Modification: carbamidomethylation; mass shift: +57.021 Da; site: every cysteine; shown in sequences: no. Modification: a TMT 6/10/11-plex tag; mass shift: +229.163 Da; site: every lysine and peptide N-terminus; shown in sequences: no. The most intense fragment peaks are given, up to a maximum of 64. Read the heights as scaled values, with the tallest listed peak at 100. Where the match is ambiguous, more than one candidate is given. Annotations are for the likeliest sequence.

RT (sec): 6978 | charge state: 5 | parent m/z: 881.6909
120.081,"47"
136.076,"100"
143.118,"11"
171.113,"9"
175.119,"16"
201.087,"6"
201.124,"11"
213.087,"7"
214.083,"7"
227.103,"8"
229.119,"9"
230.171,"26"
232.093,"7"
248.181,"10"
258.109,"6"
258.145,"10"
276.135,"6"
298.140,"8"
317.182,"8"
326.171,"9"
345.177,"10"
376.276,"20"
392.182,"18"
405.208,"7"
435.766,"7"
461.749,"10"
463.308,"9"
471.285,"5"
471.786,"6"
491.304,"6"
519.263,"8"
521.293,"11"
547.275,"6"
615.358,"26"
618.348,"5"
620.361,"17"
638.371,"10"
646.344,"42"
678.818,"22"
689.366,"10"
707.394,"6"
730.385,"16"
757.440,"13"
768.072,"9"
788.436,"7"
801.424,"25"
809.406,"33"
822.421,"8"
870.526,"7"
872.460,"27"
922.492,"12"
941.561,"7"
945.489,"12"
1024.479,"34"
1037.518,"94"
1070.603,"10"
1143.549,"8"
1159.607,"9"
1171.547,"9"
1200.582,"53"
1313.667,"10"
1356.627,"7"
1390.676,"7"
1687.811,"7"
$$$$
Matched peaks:
ion	m/z
Imm-F	120.081
Imm-Y	136.076
y1	175.119
cleaved tag	230.171
int(AAD)	258.109
int(PDI)	326.171
b2	521.293
y6	615.358
b3	620.361
b4	707.394
y7	730.385
y8	801.424
b5	822.421
y9	872.460
b7	1024.479
a8	1143.549
y12	1159.607
b8	1171.547
b10	1356.627
First choice: YQVSDSDFQGLISQALQQKPDIIVLSSLAADGGNLVR, good, 90%
Mods: only the fixed ones | Mass error: +10.0 ppm | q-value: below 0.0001 | Taxon: Synechococcus elongatus

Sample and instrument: The sample comes from Synechococcus elongatus PCC 7942 = FACHB-805. Enzymatic digestion was performed using trypsin.